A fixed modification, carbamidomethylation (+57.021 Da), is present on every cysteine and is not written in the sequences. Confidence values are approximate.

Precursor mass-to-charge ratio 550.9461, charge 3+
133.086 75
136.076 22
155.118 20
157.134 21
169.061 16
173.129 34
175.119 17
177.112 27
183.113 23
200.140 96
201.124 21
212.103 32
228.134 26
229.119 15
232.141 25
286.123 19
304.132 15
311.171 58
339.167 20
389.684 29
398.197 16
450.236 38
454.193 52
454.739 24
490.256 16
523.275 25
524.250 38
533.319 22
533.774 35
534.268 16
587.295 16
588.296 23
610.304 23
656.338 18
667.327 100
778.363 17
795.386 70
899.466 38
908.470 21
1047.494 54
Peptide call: EGGLDLSALQGSGPHGR (99%)
Molecular formula: C68H111N23O25
Error: +2.6 ppm
Matched intensity: 42%
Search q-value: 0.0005
Residues the ladder does not order: E1-L6, G13-H15
Peak annotations:
169.061,b2-H2O
175.119,y1
228.134,int GGL
232.141,y2
339.167,b4-H2O
389.684,y8-NH3++
398.197,y8++
454.193,b5-H2O
454.739,y9++
490.256,y10++
523.275,y5
533.774,y11++
610.304,y6
667.327,y7
778.363,y8-NH3
795.386,y8
908.470,y9

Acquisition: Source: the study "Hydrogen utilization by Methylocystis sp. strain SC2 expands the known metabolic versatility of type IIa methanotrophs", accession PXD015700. In terms of species, the sample is from Methylocystis hydrogenophila. Sample conditions: strain: SC2; material: cells. Proteins were subjected to digestion with trypsin. What were the spectra measured on? Q Exactive.